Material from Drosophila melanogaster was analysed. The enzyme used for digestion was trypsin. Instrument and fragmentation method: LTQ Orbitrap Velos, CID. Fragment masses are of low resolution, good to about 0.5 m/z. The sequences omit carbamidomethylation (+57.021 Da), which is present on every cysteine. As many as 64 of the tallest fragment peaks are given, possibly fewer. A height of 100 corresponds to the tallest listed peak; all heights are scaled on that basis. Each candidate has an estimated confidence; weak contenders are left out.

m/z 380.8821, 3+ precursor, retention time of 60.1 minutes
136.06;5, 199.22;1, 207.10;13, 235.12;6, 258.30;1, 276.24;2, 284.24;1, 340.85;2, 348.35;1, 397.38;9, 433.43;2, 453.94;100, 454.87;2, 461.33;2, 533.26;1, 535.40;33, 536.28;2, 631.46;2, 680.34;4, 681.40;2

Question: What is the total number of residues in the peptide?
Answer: Residues: 9.

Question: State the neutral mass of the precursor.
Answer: The calculation (m/z − 1.00728) × 3 returns 1139.624 Da.

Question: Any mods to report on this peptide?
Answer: Negative.

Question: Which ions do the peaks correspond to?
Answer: [(136.06, "imm Y"), (207.10, "a2"), (235.12, "b2"), (276.24, "y2"), (340.85, "y5^2+"), (397.38, "y6^2+"), (453.94, "y7^2+"), (461.33, "b4"), (535.40, "y8^2+"), (680.34, "y5"), (681.40, "y5 iso1")]

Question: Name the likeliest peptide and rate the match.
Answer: AYLIFKEEK, confident